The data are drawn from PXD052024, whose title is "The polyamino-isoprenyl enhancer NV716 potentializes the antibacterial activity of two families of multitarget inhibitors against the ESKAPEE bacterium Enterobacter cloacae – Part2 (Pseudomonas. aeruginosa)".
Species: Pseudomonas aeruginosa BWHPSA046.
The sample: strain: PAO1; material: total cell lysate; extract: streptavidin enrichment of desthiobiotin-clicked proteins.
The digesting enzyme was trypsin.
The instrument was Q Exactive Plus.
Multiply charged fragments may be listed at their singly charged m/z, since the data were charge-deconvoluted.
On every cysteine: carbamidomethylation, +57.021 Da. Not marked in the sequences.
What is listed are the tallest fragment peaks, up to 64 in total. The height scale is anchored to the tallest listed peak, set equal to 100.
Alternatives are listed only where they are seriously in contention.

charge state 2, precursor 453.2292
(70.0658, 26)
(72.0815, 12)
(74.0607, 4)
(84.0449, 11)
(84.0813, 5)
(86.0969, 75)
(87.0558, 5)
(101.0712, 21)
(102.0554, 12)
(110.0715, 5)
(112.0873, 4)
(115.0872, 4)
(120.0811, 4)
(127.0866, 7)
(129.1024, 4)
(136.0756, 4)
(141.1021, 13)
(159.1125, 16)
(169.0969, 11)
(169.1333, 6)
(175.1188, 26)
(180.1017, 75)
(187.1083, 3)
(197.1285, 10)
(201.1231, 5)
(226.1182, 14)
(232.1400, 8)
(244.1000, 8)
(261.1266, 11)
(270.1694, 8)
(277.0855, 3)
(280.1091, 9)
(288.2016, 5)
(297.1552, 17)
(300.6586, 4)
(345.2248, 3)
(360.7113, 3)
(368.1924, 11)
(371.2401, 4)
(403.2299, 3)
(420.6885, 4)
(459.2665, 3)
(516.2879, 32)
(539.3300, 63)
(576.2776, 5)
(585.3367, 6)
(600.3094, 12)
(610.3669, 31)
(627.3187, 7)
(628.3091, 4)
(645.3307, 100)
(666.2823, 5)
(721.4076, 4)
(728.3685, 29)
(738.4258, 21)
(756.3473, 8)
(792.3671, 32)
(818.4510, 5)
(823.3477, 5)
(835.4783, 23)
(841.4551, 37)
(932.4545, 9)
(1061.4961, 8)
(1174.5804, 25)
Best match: LM(+15.99)EGNLGR 0.99
Formula: C36H64N12O13S | Protein match: Phosphogluconate dehydratase (edd, P31961) | Organism: Pseudomonas aeruginosa | Precursor neutral mass: 904.444 Da | Order not fixed by the main ion series: none
Identified fragments:
y6	645.3307
imm(L/I)	86.0969
y7	792.3671
y5	516.2879
y7-64	728.3685
y1	175.1188
imm(E)	102.0554
imm(E-18)	84.0449
b2	261.1266
b2-64	197.1285
y2	232.1400
y6-18	627.3187
imm(N)	87.0558
imm(R-17)	112.0873
y6-17	628.3091
y4	459.2665
y3	345.2248